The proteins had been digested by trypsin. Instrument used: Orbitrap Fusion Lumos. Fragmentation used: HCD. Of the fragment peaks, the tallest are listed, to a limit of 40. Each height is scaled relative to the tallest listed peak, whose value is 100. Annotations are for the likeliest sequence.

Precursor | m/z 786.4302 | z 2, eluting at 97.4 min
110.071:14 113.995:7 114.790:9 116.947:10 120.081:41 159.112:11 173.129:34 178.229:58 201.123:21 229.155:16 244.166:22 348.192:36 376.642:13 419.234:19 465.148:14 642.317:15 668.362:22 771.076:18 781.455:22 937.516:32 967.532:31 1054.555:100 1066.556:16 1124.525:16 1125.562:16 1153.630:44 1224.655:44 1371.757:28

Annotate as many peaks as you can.
120.081: imm. F, 173.129: a2, 201.123: b2, 348.192: b3, 419.234: b4, 668.362: y6, 781.455: y7, 967.532: y8, 1054.555: y9, 1153.630: y10, 1224.655: y11, 1371.757: y12

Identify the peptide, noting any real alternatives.
SIFAVSWISYLASK (0.99)